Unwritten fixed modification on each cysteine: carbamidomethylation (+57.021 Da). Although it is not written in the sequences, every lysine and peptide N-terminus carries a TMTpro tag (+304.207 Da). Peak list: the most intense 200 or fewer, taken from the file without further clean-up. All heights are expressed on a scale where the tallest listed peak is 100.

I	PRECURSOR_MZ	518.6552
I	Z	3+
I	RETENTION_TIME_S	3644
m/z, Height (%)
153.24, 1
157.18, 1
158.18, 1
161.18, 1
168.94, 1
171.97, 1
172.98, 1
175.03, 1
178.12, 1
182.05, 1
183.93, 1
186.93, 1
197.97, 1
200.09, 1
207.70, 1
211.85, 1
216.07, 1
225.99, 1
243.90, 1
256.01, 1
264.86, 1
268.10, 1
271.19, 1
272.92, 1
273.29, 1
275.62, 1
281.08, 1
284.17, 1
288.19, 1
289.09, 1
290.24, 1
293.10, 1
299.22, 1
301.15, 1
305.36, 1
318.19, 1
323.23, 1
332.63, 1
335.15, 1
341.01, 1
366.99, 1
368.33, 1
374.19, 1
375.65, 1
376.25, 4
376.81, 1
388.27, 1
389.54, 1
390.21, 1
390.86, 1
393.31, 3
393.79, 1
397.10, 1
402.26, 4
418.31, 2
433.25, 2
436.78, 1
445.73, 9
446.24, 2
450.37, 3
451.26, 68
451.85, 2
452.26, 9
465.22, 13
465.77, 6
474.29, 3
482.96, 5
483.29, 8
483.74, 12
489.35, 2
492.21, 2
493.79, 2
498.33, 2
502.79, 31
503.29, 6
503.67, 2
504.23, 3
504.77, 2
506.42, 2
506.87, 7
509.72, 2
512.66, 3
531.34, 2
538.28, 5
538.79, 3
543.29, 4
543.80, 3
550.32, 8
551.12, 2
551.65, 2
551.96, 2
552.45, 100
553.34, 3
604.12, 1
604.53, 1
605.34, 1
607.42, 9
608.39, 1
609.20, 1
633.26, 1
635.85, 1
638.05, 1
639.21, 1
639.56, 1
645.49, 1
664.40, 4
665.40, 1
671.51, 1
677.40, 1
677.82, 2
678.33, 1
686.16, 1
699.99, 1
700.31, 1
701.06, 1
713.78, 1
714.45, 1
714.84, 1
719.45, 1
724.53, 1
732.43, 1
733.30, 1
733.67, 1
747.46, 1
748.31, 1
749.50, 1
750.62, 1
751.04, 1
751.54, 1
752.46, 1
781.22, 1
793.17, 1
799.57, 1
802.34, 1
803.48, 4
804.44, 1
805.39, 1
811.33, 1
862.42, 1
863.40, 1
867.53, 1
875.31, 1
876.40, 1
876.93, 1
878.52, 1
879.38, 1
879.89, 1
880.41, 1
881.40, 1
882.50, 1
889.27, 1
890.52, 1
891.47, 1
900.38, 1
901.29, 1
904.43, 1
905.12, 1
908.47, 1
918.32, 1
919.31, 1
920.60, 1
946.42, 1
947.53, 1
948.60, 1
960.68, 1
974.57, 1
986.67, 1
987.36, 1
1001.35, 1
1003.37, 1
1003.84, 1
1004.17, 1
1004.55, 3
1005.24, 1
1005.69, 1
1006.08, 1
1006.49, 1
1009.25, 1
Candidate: IIGGSASGGVK
Estimated probability: 0.99
Theoretical neutral mass: 1552.9434 Da | Precursor error: +0.2 ppm | Explained intensity: 67% | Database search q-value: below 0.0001 | Protein: ABC-type probable sulfate transporter, periplasmic binding protein (KY5_6340c, A0A291QIH2) | Precursor neutral mass: 1552.944 Da | Residues whose order the peaks leave open: I2-G3, G4-A6
Ion assignments: y_1 451.26; y_2 550.32; y_3 607.42; y_4 664.40; y_5 2+ 376.25; y_8 2+ 483.74; b_1 418.31; b_6 803.48; b_6 2+ 402.26; b_7 2+ 445.73; b_8 2+ 474.29; b_9 1004.55; b_9 2+ 502.79; b_10 2+ 552.45; y_1-H2O 433.25; b_6-H2O 2+ 393.31; b_8-H2O 2+ 465.22; b_10-H2O 2+ 543.29; y_2 iso1 551.12; y_3 iso1 608.39; y_4 iso1 665.40; b_6 iso1 804.44

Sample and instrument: The sample was sourced from Streptomyces formicae. The sample: material: whole-cell biomass; medium: SFM agar; time: 5 days growth. Cleavage enzyme: trypsin. Measured on Orbitrap Eclipse (CID). Low-resolution MS/MS; allow 0.5 m/z on fragment masses.